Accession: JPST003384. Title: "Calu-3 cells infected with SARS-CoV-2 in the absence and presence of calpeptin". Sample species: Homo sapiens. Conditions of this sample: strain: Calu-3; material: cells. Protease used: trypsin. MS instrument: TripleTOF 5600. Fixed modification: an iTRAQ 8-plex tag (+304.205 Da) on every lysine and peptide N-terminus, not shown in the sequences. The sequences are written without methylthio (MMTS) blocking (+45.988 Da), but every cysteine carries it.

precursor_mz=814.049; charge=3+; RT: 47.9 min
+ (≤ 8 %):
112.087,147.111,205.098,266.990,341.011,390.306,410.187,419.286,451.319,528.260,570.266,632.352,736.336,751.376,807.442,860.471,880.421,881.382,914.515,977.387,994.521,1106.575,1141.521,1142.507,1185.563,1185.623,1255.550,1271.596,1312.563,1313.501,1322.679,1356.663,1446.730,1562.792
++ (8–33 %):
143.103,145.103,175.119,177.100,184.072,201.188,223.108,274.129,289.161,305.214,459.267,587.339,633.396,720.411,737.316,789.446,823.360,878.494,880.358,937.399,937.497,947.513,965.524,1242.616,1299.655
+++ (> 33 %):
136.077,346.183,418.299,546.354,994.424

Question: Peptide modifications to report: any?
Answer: No, none to report.

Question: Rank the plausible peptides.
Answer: LQSSSASYGGGFGGGSCQLGGGR
Estimated probability: 99%

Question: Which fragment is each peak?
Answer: imm. R-NH3 at 112.09, imm. Y at 136.08, y1 at 175.12, internal GF at 205.10, y3 at 289.16, whole tag at 305.21, y4 at 346.18, a1 at 390.31, b1 at 418.30, y5 at 459.27, b2 at 546.35, b3 at 633.40, b4 at 720.41, y7 at 736.34, b5-H2O at 789.45, b5 at 807.44, y8 at 823.36, b6-H2O at 860.47, b6 at 878.49, y10 at 937.40, b7-H2O at 947.51, b7 at 965.52, y11-NH3 at 977.39, y11 at 994.42, b9 at 1185.62, b10 at 1242.62, y14 at 1255.55, b11 at 1299.66, y15 at 1312.56, b12 at 1446.73

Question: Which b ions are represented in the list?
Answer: b1, b2, b3, b4, b5, b6, b7, b9, b10, b11 and b12.

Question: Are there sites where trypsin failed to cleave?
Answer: No.

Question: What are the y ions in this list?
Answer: y1, y3, y4, y5, y7, y8, y10, y11, y14 and y15.